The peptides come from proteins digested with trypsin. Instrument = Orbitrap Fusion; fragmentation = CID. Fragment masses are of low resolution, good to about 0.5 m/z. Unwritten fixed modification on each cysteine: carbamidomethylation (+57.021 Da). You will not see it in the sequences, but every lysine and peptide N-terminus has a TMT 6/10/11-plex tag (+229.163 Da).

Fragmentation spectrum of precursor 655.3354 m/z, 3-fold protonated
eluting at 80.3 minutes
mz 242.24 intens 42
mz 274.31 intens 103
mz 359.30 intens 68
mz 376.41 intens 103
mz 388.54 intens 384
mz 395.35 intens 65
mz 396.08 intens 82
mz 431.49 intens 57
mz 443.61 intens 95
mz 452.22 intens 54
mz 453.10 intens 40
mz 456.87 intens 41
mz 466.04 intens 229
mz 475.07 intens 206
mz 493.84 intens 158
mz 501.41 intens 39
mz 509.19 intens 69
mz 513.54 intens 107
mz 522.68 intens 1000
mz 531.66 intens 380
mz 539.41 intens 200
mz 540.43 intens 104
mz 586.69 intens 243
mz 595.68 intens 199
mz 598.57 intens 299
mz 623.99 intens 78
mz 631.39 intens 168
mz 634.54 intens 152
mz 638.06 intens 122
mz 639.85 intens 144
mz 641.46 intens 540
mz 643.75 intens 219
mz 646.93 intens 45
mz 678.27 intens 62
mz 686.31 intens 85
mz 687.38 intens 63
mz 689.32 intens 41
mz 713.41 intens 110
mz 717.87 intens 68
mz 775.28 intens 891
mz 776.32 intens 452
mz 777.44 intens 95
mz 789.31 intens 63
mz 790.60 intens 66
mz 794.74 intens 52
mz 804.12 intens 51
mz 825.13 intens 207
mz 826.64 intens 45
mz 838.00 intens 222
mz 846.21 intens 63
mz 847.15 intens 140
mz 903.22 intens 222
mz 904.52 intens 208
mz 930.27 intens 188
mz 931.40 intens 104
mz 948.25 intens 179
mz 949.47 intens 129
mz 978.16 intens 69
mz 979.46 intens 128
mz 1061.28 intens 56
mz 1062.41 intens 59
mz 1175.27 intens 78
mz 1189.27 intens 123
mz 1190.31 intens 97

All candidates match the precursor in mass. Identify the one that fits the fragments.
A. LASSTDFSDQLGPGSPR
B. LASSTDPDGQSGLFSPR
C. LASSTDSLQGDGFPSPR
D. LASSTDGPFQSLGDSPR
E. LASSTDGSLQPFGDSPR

LASSTDGSLQPFGDSPR, option E. b and y ions matched: 7 for A, 8 for B, 9 for C, 7 for D and 15 for E.

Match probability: 99%
Assignments: y7 2+ = 388.54, b2-H2O = 396.08, y8 2+ = 452.22, b8 2+ = 475.07, b9 2+ = 531.66, b10 2+ = 595.68, y12 2+ = 638.06, b11 2+ = 643.75, y6 = 678.27, b5 = 689.32, y7 = 775.28, y7 isotope = 776.32, b6 = 804.12, b15-H2O 2+ = 838.00, b15 2+ = 847.15, y8 = 903.22, b8-H2O = 930.27, b8-H2O isotope = 931.40, b8 = 948.25, b9 = 1061.28